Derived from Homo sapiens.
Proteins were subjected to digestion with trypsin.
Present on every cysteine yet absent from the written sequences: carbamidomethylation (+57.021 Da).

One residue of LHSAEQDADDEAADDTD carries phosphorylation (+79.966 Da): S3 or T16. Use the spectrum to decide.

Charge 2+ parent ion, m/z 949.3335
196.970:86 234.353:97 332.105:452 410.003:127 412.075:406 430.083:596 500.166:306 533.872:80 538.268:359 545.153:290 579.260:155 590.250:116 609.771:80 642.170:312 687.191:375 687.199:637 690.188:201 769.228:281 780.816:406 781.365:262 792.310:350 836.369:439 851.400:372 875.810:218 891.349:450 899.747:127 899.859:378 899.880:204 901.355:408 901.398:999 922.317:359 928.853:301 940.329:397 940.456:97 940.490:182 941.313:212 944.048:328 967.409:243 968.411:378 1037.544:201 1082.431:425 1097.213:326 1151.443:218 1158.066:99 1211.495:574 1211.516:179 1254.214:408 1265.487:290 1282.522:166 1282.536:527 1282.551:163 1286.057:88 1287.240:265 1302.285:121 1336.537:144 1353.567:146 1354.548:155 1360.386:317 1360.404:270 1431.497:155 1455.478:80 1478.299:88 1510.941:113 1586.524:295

y3+ at 430.083, b10+ at 1082.431 and b11+ at 1211.495 can be explained by T16 but not by S3. site: T16 | peptide: LHSAEQDADDEAADDT[Phospho]D.

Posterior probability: 99%
Annotation:
- 430.08: y3+
- 687.19: y6+
- 1360.40: y12+
- 538.27: b5+
- 967.41: b9+
- 1082.43: b10+
- 1211.50: b11+
- 1282.52: b12+
- 1353.57: b13+
- 792.31: b15++
- 332.11: y3-H3PO4+
- 412.08: y3-H2O+
- 1265.49: b12-NH3+
- 1336.54: b13-NH3+
- 940.33: precursor-H2O++